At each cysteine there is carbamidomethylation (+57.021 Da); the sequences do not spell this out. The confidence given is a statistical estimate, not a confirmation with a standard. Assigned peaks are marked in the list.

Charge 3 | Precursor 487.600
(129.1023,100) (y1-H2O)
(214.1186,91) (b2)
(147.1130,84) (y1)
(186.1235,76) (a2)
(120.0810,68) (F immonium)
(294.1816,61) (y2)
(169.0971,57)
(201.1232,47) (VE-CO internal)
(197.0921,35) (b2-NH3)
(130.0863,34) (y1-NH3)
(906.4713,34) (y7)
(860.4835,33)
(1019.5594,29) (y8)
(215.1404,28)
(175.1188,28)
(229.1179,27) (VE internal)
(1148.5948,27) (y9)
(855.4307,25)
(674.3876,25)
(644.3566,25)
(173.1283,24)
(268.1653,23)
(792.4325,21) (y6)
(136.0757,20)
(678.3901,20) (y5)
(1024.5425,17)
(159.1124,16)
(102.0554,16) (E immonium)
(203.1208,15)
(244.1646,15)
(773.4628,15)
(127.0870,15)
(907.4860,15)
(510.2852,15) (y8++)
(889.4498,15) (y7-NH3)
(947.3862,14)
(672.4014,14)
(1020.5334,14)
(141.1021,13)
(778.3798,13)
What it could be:
- VNVELNNIRDFK (0.99)
PTMs: none
Elemental formula: C64H105N19O20
Explained intensity: 63%
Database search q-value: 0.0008
Residues the ladder does not order: V1-N2, I8-D10

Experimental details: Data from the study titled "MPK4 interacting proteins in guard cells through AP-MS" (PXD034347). Organism(s): Arabidopsis thaliana. Experimental condition: treatment: bait: anti-FLAG immunoprecipitation; extract: anti-FLAG immunoprecipitate. The sample was digested using trypsin. Fragmentation was carried out by HCD, with Q Exactive as the instrument.